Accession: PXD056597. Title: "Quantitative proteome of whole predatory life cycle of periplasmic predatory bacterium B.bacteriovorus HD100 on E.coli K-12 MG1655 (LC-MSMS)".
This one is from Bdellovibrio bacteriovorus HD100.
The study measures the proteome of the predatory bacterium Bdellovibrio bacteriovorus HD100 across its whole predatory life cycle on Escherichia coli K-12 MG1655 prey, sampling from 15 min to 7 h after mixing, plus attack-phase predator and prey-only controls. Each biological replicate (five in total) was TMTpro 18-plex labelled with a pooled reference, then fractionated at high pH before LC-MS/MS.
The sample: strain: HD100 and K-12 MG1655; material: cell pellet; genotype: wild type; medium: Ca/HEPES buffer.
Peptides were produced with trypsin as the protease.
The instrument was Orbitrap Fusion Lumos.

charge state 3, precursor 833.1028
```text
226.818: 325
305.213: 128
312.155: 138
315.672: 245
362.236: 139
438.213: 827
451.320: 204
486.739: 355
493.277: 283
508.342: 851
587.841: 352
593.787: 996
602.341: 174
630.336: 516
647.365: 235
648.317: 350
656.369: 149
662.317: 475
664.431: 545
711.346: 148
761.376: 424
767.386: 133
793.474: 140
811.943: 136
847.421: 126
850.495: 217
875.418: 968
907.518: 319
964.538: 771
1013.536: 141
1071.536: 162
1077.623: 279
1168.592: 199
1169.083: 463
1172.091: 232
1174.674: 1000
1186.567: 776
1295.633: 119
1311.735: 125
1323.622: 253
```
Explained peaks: 305.213 [intact tag], 312.155 [internal-PVD], 315.672 [b3^2], 362.236 [b1], 438.213 [b5^2], 451.320 [y1], 486.739 [b6^2], 493.277 [b2], 508.342 [y2], 587.841 [y10^2], 593.787 [b8^2], 602.341 [a3], 630.336 [b3], 647.365 [y11-18^2], 656.369 [y11^2], 662.317 [b9^2], 664.431 [y4], 761.376 [b4], 767.386 [b11^2], 793.474 [y5], 811.943 [y14^2], 847.421 [a5], 850.495 [y6], 875.418 [b5], 907.518 [y7], 964.538 [y8], 1071.536 [b7], 1077.623 [y9], 1174.674 [y10], 1186.567 [b8], 1295.633 [a9], 1311.735 [y11], 1323.622 [b9]
Match: [TMTpro]-GMHMNPVDHPLGGGEGVGK[TMTpro]
Assignment confidence: very high, 99%
Modifications: a TMTpro tag on the N-terminus and a TMTpro tag on K19
Formula: C95[13C]14H175N27[15N]4O31S2
Backbone bonds with an ion: 17 of 18
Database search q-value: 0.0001
Precursor neutral mass: 2496.287 Da